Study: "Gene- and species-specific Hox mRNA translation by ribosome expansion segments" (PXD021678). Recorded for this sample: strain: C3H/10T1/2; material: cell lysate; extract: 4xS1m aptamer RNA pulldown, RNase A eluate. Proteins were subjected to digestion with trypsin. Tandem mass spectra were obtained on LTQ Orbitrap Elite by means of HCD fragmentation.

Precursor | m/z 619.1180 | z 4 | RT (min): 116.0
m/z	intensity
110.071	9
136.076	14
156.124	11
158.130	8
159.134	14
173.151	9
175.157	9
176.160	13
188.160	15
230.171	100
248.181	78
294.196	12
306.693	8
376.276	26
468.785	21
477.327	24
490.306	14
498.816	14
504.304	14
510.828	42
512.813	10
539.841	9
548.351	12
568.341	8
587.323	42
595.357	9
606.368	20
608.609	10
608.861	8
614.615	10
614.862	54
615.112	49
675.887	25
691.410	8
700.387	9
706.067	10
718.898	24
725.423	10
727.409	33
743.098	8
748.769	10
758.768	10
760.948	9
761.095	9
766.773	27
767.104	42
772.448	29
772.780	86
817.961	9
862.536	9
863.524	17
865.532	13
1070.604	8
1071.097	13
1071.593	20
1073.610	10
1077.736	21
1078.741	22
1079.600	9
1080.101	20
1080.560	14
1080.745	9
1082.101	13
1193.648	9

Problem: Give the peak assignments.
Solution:
m/z 376.28: y1
m/z 477.33: y2
m/z 606.37: y3
m/z 510.83: y5^2+
m/z 568.34: y6^2+
m/z 675.89: y8^2+
m/z 725.42: y9^2+
m/z 817.96: y11^2+
m/z 512.81: b7^2+
m/z 727.41: b11^2+
m/z 306.69: b3-17^2+
m/z 468.79: b6-17^2+
m/z 504.30: b7-17^2+
m/z 718.90: b11-17^2+
m/z 614.62: parent-18^4+
m/z 614.86: parent-17^4+
m/z 230.17: tag ion
m/z 615.11: parent-17^4+ M+1

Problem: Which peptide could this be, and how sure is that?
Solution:
- [TMT6plex]-RSRPLNAVSQDGK[TMT6plex]ETK[TMT6plex], 0.99

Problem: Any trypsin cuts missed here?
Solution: The sequence shows 2: after R1 and K13.

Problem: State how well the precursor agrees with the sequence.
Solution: Theoretical m/z = 619.1168, thus error = +1.9 ppm.

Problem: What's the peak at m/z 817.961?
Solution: The ion y11^2+ accounts for m/z 817.961: the last 11 residues (NAVSQDGKETK), charge 2+.